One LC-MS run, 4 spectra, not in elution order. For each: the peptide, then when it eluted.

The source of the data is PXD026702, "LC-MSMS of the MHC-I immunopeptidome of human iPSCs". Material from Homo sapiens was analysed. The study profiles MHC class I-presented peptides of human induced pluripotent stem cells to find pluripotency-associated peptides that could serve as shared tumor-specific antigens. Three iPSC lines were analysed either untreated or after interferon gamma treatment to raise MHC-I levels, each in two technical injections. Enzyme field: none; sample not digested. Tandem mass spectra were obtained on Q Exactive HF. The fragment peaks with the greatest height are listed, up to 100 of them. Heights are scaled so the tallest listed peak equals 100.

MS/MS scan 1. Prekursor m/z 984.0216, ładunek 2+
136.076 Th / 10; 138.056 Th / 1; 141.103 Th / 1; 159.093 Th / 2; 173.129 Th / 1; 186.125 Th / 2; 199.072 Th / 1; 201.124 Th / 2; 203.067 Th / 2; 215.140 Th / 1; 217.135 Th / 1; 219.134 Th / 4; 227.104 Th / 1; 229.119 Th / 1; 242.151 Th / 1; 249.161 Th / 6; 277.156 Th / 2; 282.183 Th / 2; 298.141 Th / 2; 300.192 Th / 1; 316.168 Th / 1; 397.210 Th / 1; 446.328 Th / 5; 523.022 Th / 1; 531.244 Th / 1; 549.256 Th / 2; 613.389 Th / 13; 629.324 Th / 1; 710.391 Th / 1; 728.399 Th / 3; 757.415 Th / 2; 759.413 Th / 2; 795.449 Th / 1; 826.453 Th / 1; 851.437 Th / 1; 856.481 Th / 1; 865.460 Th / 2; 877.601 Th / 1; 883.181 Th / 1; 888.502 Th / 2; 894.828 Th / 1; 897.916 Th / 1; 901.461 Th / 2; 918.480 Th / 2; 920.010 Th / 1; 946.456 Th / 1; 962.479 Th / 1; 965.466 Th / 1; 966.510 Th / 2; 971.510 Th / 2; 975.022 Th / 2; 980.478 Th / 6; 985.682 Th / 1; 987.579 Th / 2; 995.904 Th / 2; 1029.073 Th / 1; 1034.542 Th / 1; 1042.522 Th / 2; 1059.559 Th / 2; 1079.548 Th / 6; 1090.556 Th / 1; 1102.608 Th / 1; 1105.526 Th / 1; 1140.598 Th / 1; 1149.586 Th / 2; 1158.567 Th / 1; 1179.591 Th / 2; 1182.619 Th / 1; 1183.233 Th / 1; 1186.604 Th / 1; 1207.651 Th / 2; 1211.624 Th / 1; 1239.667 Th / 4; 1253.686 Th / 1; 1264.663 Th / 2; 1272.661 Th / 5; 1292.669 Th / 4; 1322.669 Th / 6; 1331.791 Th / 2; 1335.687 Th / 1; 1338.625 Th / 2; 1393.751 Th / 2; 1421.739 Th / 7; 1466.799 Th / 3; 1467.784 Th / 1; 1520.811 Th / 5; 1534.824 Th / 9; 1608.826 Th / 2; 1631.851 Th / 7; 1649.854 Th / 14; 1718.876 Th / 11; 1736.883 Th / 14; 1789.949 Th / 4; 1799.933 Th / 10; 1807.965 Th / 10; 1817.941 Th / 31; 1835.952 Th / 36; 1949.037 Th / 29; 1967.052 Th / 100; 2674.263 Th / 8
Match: ESVGKGAVHDVKDVLDSVL
Probability correct: 0.99
What each peak is: b2-H2O at 199.072, b3-H2O at 298.141, y3-H2O at 300.192, b7 at 629.324, b8-H2O at 710.391, b8 at 728.399, b15-NH3 2+ at 759.413, y16 2+ at 826.453, b9 at 865.460, y8 at 888.502, b18 2+ at 918.480, b10-H2O at 962.479, precursor-H2O 2+ at 975.022, b10 at 980.478, y9 at 987.579, b11 at 1079.548, y10 at 1102.608, b12 at 1207.651, y11 at 1239.667, b13 at 1322.669, a14 at 1393.751, b14 at 1421.739, y14 at 1466.799, b15 at 1534.824, b16-H2O at 1631.851, b16 at 1649.854, b17-H2O at 1718.876, b17 at 1736.883, a18 at 1807.965, b18-H2O at 1817.941, b18 at 1835.952, precursor at 1967.052
Eluted at 81.8 min

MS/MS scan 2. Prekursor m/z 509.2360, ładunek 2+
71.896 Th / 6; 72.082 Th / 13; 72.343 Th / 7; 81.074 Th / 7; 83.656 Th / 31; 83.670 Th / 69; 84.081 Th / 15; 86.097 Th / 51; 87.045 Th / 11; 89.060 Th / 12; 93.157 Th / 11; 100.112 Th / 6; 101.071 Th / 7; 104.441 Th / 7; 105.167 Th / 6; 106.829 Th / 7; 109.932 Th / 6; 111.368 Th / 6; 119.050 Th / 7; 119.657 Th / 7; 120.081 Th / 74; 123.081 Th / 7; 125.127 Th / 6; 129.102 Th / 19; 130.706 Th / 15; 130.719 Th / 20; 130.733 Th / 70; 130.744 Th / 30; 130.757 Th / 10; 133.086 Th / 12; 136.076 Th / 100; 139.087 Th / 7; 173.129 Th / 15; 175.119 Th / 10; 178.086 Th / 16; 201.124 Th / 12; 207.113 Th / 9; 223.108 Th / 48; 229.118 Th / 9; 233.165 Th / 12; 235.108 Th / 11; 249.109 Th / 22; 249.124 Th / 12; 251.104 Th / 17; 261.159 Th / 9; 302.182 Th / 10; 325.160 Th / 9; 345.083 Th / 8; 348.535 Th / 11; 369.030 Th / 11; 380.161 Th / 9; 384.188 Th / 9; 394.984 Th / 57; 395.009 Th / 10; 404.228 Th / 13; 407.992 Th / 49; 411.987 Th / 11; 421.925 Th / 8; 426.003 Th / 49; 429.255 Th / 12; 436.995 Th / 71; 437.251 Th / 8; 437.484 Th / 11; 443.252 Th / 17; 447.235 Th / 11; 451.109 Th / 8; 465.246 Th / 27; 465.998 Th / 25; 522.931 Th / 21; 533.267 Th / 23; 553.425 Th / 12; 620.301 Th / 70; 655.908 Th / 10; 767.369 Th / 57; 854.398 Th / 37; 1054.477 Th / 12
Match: YSFSEQTR
Probability correct: 0.99
What each peak is: Q immonium at 101.071, F immonium at 120.081, Y immonium at 136.076, y1 at 175.119, a2 at 223.108, b2 at 251.104, b3-H2O at 380.161, y6 2+ at 384.188, y3 at 404.228, y4 at 533.267, y5 at 620.301, y6 at 767.369, y7 at 854.398
Eluted at 37.1 min

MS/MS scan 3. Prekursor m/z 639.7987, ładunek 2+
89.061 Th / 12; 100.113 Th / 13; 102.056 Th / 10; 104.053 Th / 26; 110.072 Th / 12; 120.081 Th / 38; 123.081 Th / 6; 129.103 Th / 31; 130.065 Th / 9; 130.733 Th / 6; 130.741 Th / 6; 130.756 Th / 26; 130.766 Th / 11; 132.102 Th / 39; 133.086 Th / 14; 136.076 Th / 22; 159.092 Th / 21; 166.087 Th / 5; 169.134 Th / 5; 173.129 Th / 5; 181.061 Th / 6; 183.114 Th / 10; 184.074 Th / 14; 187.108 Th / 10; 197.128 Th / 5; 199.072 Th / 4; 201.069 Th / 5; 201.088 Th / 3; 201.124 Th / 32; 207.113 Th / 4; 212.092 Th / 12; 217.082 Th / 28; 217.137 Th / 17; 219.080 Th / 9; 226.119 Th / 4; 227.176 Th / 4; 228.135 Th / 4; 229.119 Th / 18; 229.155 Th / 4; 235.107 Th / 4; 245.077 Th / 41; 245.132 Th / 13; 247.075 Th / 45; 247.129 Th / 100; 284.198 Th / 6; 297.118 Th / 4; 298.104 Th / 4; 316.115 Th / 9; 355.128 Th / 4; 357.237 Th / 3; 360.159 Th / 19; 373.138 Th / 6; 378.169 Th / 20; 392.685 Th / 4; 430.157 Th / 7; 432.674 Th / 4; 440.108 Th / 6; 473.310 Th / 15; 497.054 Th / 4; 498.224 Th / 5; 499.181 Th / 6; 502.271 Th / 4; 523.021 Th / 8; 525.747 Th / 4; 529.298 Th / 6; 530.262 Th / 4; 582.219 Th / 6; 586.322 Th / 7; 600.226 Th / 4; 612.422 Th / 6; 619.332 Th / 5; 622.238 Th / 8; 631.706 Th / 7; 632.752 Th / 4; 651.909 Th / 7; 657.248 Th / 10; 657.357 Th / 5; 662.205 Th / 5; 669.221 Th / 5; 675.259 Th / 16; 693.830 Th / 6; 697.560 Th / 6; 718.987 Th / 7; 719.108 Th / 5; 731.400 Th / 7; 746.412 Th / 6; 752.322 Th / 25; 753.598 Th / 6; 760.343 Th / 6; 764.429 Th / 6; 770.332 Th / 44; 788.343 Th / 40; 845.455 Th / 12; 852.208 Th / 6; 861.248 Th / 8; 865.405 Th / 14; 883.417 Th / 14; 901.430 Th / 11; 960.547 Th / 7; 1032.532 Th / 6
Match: DEAGGSTGLLMDL
Probability correct: 0.99
What each peak is: E immonium at 102.056, M immonium at 104.053, y1 at 132.102, a2 at 217.082, y2-H2O at 229.119, b2 at 245.077, y2 at 247.129, internal GLL at 284.198, b3-H2O at 298.104, b3 at 316.115, b4-H2O at 355.128, y3-H2O at 360.159, b4 at 373.138, y3 at 378.169, b5 at 430.157, b6-H2O at 499.181, b7-H2O at 600.226, b8-H2O at 657.248, b8 at 675.259, a9 at 760.343, b9-H2O at 770.332, b9 at 788.343, b10-H2O at 883.417, b10 at 901.430
Eluted at 86.1 min

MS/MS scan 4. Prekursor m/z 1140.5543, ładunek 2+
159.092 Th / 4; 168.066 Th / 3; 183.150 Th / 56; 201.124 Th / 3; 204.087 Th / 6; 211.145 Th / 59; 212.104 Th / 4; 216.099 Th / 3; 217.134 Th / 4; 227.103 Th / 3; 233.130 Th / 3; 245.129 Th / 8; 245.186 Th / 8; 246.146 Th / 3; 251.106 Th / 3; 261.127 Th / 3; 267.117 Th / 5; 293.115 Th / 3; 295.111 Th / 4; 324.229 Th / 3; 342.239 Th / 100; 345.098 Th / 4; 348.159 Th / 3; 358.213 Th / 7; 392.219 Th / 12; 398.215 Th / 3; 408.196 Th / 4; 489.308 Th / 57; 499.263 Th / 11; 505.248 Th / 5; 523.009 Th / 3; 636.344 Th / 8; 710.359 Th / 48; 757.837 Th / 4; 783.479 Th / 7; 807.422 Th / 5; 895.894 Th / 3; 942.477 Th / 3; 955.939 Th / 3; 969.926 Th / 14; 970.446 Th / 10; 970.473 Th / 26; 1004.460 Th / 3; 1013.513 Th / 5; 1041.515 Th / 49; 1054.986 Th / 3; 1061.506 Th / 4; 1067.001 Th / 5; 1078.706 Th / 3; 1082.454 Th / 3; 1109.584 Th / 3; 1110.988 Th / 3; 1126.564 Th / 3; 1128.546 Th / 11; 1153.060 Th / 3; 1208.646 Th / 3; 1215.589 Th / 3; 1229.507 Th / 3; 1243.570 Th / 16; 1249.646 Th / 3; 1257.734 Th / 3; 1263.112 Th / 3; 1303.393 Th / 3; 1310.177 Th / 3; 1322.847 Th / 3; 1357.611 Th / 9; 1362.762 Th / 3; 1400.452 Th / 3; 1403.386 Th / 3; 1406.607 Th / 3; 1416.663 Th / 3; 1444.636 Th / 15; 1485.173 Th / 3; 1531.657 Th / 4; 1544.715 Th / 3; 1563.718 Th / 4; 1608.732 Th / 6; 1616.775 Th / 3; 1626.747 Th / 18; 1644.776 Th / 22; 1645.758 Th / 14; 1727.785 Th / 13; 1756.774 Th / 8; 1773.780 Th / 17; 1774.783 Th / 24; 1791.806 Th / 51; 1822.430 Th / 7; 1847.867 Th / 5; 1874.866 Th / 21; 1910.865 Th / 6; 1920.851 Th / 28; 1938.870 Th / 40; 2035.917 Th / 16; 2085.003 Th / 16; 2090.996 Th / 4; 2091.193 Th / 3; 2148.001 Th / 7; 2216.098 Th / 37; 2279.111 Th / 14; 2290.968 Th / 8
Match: SGPRTPNPYASDNSSLM(+15.99)FPIL
Probability correct: 0.99
What each peak is: internal PI-CO at 183.150, internal SL at 201.124, internal PI at 211.145, internal PN at 212.104, internal FP-CO at 217.134, internal FP at 245.129, y2 at 245.186, internal LM(+15.99) at 261.127, internal M(+15.99)F-CO at 267.117, internal M(+15.99)F at 295.111, y3-H2O at 324.229, y3 at 342.239, internal SLM(+15.99) at 348.159, internal FPI at 358.213, b4 at 398.215, internal LM(+15.99)F at 408.196, y4 at 489.308, b5 at 499.263, internal LM(+15.99)FP at 505.248, y5 at 636.344, b7 at 710.359, b15-NH3 2+ at 757.837, a9 at 942.477, b9 at 970.473, a10 at 1013.513, b10 at 1041.515, b11 at 1128.546, b12 at 1243.570, b13 at 1357.611, b14 at 1444.636, a16 at 1616.775, b16-H2O at 1626.747, b16 at 1644.776, b17-H2O at 1773.780, b17-NH3 at 1774.783, b17 at 1791.806, b18-CH4SO at 1874.866, a18 at 1910.865, b18-H2O at 1920.851, b18 at 1938.870, b19 at 2035.917, b20-CH4SO at 2085.003
Eluted at 85.8 min